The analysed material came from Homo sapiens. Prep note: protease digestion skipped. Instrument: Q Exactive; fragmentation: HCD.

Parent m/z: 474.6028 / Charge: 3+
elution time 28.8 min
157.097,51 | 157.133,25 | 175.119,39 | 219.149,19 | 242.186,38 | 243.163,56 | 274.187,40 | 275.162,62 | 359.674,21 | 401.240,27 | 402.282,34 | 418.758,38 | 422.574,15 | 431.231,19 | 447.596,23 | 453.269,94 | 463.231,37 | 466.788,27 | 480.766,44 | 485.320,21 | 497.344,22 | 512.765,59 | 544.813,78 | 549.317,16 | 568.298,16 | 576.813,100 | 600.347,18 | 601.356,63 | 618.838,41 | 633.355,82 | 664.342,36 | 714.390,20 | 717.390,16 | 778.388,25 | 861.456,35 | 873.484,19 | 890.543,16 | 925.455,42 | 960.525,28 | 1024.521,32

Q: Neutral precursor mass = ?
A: Computed: 1420.787 Da. Method: (m/z − 1.00728) × 3.

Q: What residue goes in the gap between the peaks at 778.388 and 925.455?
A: The difference is 147.067, which corresponds to phenylalanine (F), residue mass 147.068.

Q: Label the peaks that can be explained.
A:
| m/z | ion |
|---|---|
| 157.097 | b2 |
| 175.119 | y1 |
| 242.186 | a3 |
| 243.163 | y4-CH4SO++ |
| 274.187 | y2 |
| 275.162 | y4++ |
| 402.282 | y3 |
| 422.574 | y10+++ |
| 431.231 | y7-CH4SO++ |
| 453.269 | precursor-CH4SO+++ |
| 463.231 | y7++ |
| 480.766 | y8-CH4SO++ |
| 485.320 | y4-CH4SO |
| 497.344 | b5 |
| 512.765 | y8++ |
| 544.813 | y9-CH4SO++ |
| 549.317 | y4 |
| 568.298 | y9-NH3++ |
| 576.813 | y9++ |
| 600.347 | y5-CH4SO |
| 601.356 | y10-CH4SO++ |
| 633.355 | y10++ |
| 664.342 | y5 |
| 714.390 | y6-CH4SO |
| 778.388 | y6 |
| 861.456 | y7-CH4SO |
| 873.484 | b8 |
| 925.455 | y7 |
| 960.525 | y8-CH4SO |
| 1024.521 | y8 |

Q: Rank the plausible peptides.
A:
#1 GVIKVFNDM(ox)KVR (99%)